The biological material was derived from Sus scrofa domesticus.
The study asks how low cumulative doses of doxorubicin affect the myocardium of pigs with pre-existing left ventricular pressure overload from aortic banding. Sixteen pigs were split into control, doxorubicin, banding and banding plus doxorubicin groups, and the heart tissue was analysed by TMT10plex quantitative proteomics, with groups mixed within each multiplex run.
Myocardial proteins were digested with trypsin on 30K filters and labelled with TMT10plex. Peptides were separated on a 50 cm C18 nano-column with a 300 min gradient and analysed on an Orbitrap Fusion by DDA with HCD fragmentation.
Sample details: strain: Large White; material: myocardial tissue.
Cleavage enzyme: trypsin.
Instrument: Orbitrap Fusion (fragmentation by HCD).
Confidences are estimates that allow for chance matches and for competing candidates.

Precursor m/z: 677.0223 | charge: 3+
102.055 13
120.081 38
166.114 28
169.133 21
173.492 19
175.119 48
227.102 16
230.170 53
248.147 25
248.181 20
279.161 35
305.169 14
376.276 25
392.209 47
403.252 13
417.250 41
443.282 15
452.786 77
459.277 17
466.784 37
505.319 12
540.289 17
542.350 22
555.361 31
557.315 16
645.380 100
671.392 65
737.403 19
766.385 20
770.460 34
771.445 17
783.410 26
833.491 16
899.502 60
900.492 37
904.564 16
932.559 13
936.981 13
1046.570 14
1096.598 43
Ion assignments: 102.055 (imm E) | 120.081 (imm F) | 166.114 (y2²⁺) | 175.119 (y1) | 227.102 (internal-EP) | 230.170 (whole tag) | 279.161 (y4²⁺) | 392.209 (y6²⁺) | 443.282 (b2) | 540.289 (y4-NH3) | 542.350 (b3) | 557.315 (y4) | 671.392 (b4) | 766.385 (y6-NH3) | 770.460 (b5) | 783.410 (y6) | 899.502 (b6) | 1046.570 (b7)
Possible peptides:
* [+229.1629]-VNVEVEFAEPEPERR	0.99
Mods: a TMT 6/10/11-plex tag on the N-terminus; Molecular formula: C86[13C]4H142N23[15N]O29; Monoisotopic mass: 2028.0479 Da; Matched intensity: 48%; Bonds covered: 10 of 14; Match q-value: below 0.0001; Residues whose order the peaks leave open: V1-N2, A8-E9, P10-E11, P12-E13